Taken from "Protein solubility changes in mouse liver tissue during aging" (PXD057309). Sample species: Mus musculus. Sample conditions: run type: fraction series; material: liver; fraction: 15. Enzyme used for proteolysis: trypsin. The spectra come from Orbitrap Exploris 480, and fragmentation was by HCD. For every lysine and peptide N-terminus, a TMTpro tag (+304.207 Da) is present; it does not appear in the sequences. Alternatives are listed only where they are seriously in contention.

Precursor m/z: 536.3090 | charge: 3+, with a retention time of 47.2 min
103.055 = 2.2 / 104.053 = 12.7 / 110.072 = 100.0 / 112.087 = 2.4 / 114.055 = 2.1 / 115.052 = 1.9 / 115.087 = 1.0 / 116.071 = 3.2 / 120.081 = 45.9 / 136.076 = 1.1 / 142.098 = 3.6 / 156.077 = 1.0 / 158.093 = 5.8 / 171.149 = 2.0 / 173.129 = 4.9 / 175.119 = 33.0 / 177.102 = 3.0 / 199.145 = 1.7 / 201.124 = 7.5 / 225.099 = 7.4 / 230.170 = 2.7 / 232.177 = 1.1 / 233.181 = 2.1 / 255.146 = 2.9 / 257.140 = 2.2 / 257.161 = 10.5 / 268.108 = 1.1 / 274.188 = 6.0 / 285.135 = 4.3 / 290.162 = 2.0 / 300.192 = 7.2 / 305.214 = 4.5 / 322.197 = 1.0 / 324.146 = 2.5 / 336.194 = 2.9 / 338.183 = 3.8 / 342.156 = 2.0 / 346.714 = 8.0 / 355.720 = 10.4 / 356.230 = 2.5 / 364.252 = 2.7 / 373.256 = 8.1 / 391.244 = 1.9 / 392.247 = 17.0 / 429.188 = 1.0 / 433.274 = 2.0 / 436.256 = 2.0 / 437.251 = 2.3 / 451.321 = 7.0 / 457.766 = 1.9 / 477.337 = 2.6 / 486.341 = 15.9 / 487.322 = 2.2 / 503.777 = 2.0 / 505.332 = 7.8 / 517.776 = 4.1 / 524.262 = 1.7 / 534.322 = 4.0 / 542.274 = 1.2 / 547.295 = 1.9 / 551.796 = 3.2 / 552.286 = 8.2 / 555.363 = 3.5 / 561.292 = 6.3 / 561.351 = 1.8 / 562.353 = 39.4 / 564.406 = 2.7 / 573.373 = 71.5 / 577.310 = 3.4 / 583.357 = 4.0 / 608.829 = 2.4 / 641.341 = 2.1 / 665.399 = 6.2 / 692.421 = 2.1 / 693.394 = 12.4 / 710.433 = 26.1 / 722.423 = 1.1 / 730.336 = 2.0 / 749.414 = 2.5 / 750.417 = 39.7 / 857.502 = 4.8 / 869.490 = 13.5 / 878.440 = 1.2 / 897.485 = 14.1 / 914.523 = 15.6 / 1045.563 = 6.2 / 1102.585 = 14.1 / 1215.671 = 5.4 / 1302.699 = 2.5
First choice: SLGMGFHSLVVR (prob. 99%)
PTMs: only the fixed ones
Elemental formula: C66[13C]7H120N18[15N]2O18S
Calculated mass: 1605.8986 Da
Cleavages seen: 11 of 11
Protein match: Solute carrier organic anion transporter family member 1B2 (Slco1b2, Q9JJL3)
Neutral mass: 1605.905 Da
Peaks accounted for: 104.053 = immonium M; 110.072 = immonium H; 112.087 = immonium R-NH3; 120.081 = immonium F; 158.093 = y1-NH3; 171.149 = internal-VV-CO; 173.129 = internal-SL-CO; 175.119 = y1; 199.145 = internal-VV; 201.124 = internal-SL; 225.099 = internal-HS; 257.140 = internal-FH-CO; 257.161 = y2-NH3; 274.188 = y2; 285.135 = internal-FH; 300.192 = internal-SLV; 305.214 = cleaved tag; 338.183 = internal-HSL; 342.156 = internal-GFH; 346.714 = y6-H2O^2; 355.720 = y6^2; 356.230 = y3-NH3; 364.252 = a1; 373.256 = y3; 392.247 = b1; 429.188 = internal-GFHS; 437.251 = internal-HSLV; 457.766 = y8^2; 477.337 = a2; 486.341 = y4; 487.322 = b2-H2O; 505.332 = b2; 517.776 = b7^2; 551.796 = y10^2; 552.286 = b8-H2O^2; 555.363 = y5-H2O; 561.292 = b8^2; 562.353 = b3; 573.373 = y5; 608.829 = b9-H2O^2; 665.399 = a4; 692.421 = y6-H2O; 693.394 = b4; 710.433 = y6; 722.423 = a5; 750.417 = b5; 857.502 = y7; 869.490 = a6; 897.485 = b6; 914.523 = y8; 1045.563 = y9; 1102.585 = y10; 1215.671 = y11